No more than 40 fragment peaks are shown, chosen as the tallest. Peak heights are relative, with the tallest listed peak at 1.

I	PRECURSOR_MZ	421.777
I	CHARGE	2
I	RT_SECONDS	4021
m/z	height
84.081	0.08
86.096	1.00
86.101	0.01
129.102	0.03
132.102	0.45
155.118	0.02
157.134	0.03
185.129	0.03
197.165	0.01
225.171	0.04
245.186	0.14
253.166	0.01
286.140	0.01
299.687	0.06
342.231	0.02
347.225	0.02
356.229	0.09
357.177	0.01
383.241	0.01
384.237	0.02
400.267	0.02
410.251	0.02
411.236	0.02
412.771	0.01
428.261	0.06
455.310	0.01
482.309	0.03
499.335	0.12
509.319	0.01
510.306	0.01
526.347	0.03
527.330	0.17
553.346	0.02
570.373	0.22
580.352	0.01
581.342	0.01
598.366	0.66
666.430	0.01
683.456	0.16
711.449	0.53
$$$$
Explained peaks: L/I immonium at 86.10 | y1 at 132.10 | int. AL-CO at 157.13 | int. AL at 185.13 | y2 at 245.19 | b2-NH3 at 253.17 | b6^2 at 299.69 | b7-H2O^2 at 347.23 | b7^2 at 356.23 | a4 at 400.27 | b4-H2O at 410.25 | b4-NH3 at 411.24 | prec-H2O^2 at 412.77 | b4 at 428.26 | a5 at 499.34 | b5-H2O at 509.32 | b5-NH3 at 510.31 | b5 at 527.33 | a6 at 570.37 | b6-H2O at 580.35 | b6-NH3 at 581.34 | b6 at 598.37 | a7 at 683.46 | b7 at 711.45
Sequence: RLGTVALL [fairly confident]
Modifications: none; Elemental formula: C38H71N11O10; Cleavages seen: 4 of 7; Precursor neutral mass: 841.539 Da; Residues the ladder does not order: R1-T4

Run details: Source organism: Homo sapiens. The sample: run type: fraction series; strain: SK-N-MC expressing HLA-A*02:01; material: cells; health: Ewing sarcoma; treatment: interferon gamma; dose: 100 IU/mL; time: 24 h; extract: HLA class I peptides (bb7.2 immunoprecipitation); fraction: 4. The experiment did not involve protease digestion of the sample. For these measurements the instrument was Orbitrap Fusion and fragmentation was done by HCD.